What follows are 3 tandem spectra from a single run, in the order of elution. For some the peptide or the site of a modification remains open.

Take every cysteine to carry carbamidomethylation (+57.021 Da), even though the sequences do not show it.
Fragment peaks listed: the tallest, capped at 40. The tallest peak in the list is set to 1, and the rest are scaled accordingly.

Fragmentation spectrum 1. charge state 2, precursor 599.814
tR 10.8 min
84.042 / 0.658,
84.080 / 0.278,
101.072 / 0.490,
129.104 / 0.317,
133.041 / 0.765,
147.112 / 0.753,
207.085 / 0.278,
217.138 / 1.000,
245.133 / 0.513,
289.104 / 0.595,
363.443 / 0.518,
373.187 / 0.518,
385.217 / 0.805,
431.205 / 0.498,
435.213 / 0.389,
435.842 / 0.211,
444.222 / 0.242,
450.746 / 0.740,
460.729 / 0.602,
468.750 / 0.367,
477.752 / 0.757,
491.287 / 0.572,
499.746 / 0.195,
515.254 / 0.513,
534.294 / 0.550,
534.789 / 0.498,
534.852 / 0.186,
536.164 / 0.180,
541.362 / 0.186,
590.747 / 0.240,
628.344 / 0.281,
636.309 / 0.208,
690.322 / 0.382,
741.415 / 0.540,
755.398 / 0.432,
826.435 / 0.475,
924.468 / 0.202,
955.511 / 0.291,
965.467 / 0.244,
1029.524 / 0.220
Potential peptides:
  MIQAGLEAHTK (confidence 99%)
PTMs: none
Chemical formula: C51H87N15O16S
Peak labels: imm. E-H2O 84.042, imm. K-NH3 84.080, y1 147.112, a2 217.138, b2 245.133, b3 373.187, y3 385.217, b4 444.222, y9-H2O++ 468.750, y9++ 477.752, y10++ 534.294, y7 755.398, y8 826.435

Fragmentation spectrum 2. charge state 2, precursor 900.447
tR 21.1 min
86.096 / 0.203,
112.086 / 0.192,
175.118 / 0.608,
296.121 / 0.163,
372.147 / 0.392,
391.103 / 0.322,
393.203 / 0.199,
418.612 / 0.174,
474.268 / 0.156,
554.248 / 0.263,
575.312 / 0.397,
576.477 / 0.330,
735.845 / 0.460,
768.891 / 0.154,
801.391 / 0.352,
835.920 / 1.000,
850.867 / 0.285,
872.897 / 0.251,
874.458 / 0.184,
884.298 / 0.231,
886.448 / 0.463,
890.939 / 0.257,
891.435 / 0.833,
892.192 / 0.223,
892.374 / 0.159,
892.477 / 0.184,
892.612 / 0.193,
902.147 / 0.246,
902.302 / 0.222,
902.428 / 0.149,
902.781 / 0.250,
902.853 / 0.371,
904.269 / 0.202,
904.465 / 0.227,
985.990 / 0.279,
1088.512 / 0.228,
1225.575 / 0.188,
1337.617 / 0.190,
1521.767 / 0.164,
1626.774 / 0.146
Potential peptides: no confident match

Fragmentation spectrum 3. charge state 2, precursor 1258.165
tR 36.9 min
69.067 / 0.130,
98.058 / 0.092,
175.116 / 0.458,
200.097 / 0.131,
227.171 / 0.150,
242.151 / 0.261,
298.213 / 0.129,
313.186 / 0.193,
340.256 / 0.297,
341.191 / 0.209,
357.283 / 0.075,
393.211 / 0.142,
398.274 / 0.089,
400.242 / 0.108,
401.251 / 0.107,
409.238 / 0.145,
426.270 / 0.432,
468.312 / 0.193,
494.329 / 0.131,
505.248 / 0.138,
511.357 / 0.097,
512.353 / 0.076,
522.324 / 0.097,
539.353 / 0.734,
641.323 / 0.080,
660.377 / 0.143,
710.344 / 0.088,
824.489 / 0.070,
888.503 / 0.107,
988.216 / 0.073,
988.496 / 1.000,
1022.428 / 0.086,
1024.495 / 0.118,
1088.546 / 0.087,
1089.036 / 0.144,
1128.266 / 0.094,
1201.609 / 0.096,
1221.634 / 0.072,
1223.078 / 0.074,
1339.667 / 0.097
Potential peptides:
  LLIQAPPGEFLNAFDDLCLLVR isolated at M+1 (confidence 60%)
  LLIQAPPGEFLN[+0.9840]AFDDLCLLVR (confidence 25%)
Peak labels for the first candidate: y1 175.116, b2 227.171, int(IQ) 242.151, int(IQA) 313.186, b3 340.256, int(LIQA) 426.270, b4 468.312, a5 511.357, b5-NH3 522.324, b5 539.353, int(PPGEFL) 641.323, y5 660.377, y7 888.503, y17++ 988.496, y10 1221.634

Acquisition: Peptides were produced with trypsin as the protease. Fragmentation mode: CID.